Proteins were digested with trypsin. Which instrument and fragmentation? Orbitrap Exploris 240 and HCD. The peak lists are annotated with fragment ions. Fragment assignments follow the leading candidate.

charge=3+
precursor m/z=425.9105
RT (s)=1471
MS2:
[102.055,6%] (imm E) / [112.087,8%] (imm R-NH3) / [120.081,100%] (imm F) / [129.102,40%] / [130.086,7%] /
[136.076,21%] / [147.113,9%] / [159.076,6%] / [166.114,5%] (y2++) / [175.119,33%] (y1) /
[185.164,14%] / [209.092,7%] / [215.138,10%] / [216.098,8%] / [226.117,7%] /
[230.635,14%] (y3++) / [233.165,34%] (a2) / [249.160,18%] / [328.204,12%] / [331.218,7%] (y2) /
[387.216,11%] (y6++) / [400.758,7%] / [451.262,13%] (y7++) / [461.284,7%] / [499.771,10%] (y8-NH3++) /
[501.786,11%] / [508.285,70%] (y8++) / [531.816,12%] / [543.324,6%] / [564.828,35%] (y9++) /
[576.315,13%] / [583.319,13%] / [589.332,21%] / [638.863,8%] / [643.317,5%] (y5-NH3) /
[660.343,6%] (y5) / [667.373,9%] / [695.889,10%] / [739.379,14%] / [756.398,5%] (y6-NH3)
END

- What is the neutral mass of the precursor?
  It is 1274.710 Da, since (m/z − 1.00728) × 3 gives that value.

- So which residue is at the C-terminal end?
  R, that is, arginine.

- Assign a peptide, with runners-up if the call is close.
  {"FLNKLAEERR": "99%"}

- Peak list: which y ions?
  y1, y2, y3, y5, y6, y7, y8 and y9.

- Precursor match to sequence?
  Since the calculated m/z is 425.9104, the error works out to +0.1 ppm.